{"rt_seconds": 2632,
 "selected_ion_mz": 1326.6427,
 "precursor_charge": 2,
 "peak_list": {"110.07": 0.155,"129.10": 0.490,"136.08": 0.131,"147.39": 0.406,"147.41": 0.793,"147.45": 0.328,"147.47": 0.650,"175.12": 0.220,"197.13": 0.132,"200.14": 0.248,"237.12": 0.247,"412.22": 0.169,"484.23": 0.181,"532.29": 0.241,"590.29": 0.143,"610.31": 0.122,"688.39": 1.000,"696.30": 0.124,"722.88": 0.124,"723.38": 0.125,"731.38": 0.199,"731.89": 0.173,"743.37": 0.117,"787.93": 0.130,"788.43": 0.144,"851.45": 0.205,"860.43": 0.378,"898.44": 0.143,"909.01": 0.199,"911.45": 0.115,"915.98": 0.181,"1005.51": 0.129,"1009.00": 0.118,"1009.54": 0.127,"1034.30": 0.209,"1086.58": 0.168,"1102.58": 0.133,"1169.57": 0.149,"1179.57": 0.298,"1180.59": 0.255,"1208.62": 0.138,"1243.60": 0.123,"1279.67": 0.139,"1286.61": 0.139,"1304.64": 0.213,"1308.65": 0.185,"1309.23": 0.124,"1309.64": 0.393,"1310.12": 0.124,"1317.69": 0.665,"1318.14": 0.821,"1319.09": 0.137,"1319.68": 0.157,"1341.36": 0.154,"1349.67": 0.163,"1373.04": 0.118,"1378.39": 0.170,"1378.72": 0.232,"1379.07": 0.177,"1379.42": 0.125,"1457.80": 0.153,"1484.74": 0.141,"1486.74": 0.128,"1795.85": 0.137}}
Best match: GAGAYICGEETALLNSLEGDRPYPR
How sure: 0.90
PTMs: none
Error: +2.2 ppm
Explained intensity: 25%
Bond coverage: 9 of 24
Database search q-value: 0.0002
From protein: NADH dehydrogenase (Quinone) (Amuc_1612, B2ULY8)
Protein positions: 178-202
Protein's organism: Akkermansia muciniphila
Residues whose order the peaks leave open: G1-C7, G8-E9, T11-L14, N15-S16, L17-E18, G19-D20, P22-P24
Annotated peaks: y1+ +R at 175.12, y4+ +PYP at 532.29, y5+ +R at 688.39, y7+ +GD at 860.43, y9+ +LE at 1102.58, y15++ at 851.45, y16++ +E at 915.98, y18++ +GE at 1009.00, b14+ at 1349.67, y11-NH3+ at 1286.61, parent-NH3++ at 1318.14, imm(Y) at 136.08

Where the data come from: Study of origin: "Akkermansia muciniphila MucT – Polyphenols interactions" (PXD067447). The sample was prepared from Akkermansia muciniphila ATCC BAA-835. Experimental condition: strain: MucT (ATCC BAA-835); material: cells; medium: basal medium; treatment: vehicle control; time: 12 h. The digest was prepared with trypsin. How were the spectra acquired? On Orbitrap Exploris 480, using HCD.